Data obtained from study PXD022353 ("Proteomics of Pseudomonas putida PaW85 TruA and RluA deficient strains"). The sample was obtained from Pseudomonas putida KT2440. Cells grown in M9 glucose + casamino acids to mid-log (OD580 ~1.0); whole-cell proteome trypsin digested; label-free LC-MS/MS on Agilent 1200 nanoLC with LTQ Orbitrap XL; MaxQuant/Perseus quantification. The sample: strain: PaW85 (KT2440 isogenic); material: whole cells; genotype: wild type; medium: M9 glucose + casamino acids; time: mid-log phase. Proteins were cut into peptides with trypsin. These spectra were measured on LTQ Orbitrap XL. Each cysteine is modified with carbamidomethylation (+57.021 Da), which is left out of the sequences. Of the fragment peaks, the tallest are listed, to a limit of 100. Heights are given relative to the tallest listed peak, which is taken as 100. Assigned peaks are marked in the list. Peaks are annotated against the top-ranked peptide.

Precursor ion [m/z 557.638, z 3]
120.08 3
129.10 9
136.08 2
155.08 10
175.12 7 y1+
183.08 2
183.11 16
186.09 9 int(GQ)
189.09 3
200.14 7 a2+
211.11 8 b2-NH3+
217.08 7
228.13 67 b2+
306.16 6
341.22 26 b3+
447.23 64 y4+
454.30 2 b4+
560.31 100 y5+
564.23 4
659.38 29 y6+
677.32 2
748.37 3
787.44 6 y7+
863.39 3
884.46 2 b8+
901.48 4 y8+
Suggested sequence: LNILGQMNQVIGQSR
Estimated probability: 99%
PTMs: none
Elemental formula: C70H123N23O22S
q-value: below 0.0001
Protein: Polyribonucleotide nucleotidyltransferase (pnp, Q88DW0)
Residues: 532-546
Protein's organism: Pseudomonas putida
Observed mass: 1669.892 Da